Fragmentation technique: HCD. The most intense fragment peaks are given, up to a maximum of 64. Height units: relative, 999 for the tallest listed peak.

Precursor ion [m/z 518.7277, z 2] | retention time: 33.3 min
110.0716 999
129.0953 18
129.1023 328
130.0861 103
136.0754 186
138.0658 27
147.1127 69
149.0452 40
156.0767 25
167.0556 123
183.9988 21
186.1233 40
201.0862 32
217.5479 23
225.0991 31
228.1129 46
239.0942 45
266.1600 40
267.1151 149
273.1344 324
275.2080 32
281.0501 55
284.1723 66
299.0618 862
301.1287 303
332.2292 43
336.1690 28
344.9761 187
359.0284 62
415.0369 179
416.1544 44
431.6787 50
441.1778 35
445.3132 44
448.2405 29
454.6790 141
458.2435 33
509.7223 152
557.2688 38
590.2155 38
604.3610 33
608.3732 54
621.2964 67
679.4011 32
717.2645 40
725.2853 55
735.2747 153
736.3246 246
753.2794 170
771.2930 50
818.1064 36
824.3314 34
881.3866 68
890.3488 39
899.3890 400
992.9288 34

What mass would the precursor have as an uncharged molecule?
1035.441 Da. Working: subtract the proton mass 1.00728 from the m/z, then multiply by 2.

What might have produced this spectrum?
HYDYSSHK [confident]

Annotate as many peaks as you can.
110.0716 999 Imm-H
129.0953 18 ?
129.1023 328 y1-H2O
130.0861 103 y1-NH3
136.0754 186 Imm-Y
138.0658 27 ?
147.1127 69 y1
149.0452 40 ?
156.0767 25 ?
167.0556 123 ?
183.9988 21 ?
186.1233 40 ?
201.0862 32 ?
217.5479 23 ?
225.0991 31 SH internal
228.1129 46 ?
239.0942 45 ?
266.1600 40 y2-H2O
267.1151 149 ?
273.1344 324 a2
275.2080 32 ?
281.0501 55 ?
284.1723 66 y2
299.0618 862 ?
301.1287 303 b2
332.2292 43 ?
336.1690 28 ?
344.9761 187 ?
359.0284 62 ?
415.0369 179 ?
416.1544 44 b3
431.6787 50 ?
441.1778 35 ?
445.3132 44 ?
448.2405 29 ?
454.6790 141 ?
458.2435 33 y4
509.7223 152 precursor-H2O^2
557.2688 38 ?
590.2155 38 ?
604.3610 33 ?
608.3732 54 ?
621.2964 67 y5
679.4011 32 ?
717.2645 40 ?
725.2853 55 a6
735.2747 153 b6-H2O
736.3246 246 y6
753.2794 170 b6
771.2930 50 ?
818.1064 36 ?
824.3314 34 ?
881.3866 68 y7-H2O
890.3488 39 b7
899.3890 400 y7
992.9288 34 ?